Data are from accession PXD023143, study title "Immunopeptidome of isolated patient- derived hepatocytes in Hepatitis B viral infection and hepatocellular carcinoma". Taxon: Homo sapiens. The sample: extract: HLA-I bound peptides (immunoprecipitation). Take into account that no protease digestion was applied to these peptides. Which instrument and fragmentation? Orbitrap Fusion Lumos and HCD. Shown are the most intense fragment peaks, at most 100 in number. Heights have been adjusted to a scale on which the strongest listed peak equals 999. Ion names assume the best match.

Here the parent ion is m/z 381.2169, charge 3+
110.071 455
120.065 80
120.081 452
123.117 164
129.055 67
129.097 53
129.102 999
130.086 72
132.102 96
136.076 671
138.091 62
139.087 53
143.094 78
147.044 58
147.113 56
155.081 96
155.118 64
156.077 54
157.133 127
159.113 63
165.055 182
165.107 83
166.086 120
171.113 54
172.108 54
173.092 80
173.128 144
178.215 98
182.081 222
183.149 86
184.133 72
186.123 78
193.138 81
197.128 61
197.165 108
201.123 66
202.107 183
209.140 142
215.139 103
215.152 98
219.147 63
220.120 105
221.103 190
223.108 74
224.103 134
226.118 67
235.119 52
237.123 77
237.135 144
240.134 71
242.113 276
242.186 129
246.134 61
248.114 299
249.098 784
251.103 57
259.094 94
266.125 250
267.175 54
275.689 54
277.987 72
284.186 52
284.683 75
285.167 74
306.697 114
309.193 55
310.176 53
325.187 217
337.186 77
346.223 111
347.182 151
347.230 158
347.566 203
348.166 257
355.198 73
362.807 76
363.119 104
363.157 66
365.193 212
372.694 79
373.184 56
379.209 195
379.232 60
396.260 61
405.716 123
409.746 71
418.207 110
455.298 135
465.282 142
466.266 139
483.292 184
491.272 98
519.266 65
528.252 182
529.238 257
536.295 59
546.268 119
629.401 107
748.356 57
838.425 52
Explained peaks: y1 +Y 182.081; y3 +HV 418.207; y4 +Q 546.268; b2 +KL 242.186; b4 +PG 396.260; b5 +S 483.292; y4-H2O 528.252; y4-NH3 529.238; b4-NH3 379.232; b5-H2O 465.282; b5-NH3 466.266; a5 455.298; imm(H) 110.071; imm(Y) 136.076
Best match: KLPGSIQHVY [99%]
Formula: C53H84N14O14
Theoretical neutral mass: 1140.6291 Da
Share of listed intensity explained: 21%
Species: Homo sapiens
Neutral mass: 1140.629 Da
Order not shown by the fragments: K1-L2, P3-G4, H8-V9